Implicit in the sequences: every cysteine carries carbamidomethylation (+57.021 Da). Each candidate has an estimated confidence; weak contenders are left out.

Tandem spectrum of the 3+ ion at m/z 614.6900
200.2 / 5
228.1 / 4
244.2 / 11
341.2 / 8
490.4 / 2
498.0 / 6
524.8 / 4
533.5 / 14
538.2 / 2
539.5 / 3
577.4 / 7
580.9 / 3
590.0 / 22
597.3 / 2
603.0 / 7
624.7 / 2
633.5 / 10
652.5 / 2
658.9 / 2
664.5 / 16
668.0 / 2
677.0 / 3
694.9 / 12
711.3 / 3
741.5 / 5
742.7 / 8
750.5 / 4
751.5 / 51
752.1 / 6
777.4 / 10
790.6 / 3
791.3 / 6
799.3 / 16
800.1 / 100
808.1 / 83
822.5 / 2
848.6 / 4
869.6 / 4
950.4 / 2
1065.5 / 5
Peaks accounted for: 244.2 y2, 490.4 y4, 577.4 y5, 664.5 y6, 777.4 y7, 694.9 y13^2+, 751.5 y14^2+, 808.1 y15^2+, 228.1 b2, 341.2 b3, 822.5 b7, 498.0 b9^2+, 1065.5 b10, 533.5 b10^2+, 590.0 b11^2+, 633.5 b12^2+, 677.0 b13^2+, 750.5 b14^2+, 800.1 b15^2+, 580.9 b11-H2O^2+, 668.0 b13-H2O^2+, 741.5 b14-H2O^2+, 200.2 a2
Assignment: NLLIRPDTAALSSFVPK - 0.99
Molecular formula: C84H140N22O24
Calculated monoisotopic mass: 1841.0411 Da
Share of listed intensity explained: 84%
Cleavages seen: 11 of 16
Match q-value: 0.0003
Residues whose order the peaks leave open: N1-L2, R5-D7, T8-A9, P16-K17

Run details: Recorded for this sample: material: root nodule bacteroids. Peptides were produced with trypsin as the protease. Instrument and fragmentation method: LTQ Orbitrap, CID. Fragment tolerance: 0.5 m/z.